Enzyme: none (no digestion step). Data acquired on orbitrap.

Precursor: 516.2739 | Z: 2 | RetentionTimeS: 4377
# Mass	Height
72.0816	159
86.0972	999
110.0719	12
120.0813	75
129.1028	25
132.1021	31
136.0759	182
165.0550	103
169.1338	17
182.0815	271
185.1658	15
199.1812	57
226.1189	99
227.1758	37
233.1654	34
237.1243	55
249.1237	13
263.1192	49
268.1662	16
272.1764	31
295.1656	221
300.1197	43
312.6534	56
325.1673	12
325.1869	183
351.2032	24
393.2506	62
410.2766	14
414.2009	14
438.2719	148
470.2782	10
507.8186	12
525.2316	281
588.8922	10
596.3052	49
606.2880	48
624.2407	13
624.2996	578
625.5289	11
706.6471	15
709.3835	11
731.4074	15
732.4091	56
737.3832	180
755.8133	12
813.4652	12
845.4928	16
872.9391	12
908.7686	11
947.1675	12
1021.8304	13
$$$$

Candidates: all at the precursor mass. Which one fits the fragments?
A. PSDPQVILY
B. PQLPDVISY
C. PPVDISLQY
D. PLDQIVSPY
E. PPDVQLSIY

Selected: A, PSDPQVILY. The matched b and y ions number 6 for A, 2 for B, 1 for C, 1 for D and 3 for E.

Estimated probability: 0.99
Explained peaks: immonium V at 72.0816, immonium L/I at 86.0972, immonium Y at 136.0759, y1 at 182.0815, int IL-CO at 199.1812, int PQ at 226.1189, int IL at 227.1758, y2 at 295.1656, b3 at 300.1197, int PQV at 325.1869, int PQVI at 438.2719, b5 at 525.2316, a6 at 596.3052, b6-H2O at 606.2880, b6 at 624.2996, b7 at 737.3832